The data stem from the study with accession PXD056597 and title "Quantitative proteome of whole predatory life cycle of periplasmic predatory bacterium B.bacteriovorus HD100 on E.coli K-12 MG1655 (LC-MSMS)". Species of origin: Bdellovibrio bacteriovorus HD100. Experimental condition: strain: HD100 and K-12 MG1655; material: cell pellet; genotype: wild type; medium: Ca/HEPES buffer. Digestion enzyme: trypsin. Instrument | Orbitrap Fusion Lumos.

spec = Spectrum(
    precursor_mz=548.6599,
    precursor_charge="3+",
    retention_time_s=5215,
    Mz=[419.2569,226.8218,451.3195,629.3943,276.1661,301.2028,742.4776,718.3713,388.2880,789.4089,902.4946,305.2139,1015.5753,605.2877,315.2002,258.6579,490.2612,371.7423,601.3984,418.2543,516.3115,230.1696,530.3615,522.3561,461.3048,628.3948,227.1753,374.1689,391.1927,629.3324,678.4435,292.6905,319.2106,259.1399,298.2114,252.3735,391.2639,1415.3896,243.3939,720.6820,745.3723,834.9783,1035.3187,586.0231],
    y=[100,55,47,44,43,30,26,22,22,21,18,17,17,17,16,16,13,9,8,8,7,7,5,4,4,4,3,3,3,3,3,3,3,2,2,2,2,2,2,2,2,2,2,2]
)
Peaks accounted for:
| m/z | ion |
|---|---|
| 276.1661 | y2 +TR |
| 391.1927 | y3 +D |
| 490.2612 | y4 +V |
| 605.2877 | y5 +D |
| 718.3713 | y6 +L |
| 789.4089 | y7 +A |
| 902.4946 | y8 +L |
| 1015.5753 | y9 +I |
| 419.2569 | b1 +(+304.21)-N |
| 516.3115 | b2 +P |
| 629.3943 | b3 +I |
| 742.4776 | b4 +I |
| 259.1399 | y2-NH3 |
| 374.1689 | y3-NH3 |
| 391.2639 | a1 |
| 601.3984 | a3 |
| 227.1753 | internal II |
| 298.2114 | internal ILA |
| 305.2139 | whole tag |
Likeliest peptide: (+304.21)-NPIILALDVDTR [high, 99%]
Mods: a TMTpro tag on the N-terminus; Elemental formula: C67[13C]7H127N17[15N]2O22; Matched intensity: 59%; Bond coverage: 10 of 11; Protein's organism: Bdellovibrio bacteriovorus; Observed mass: 1642.958 Da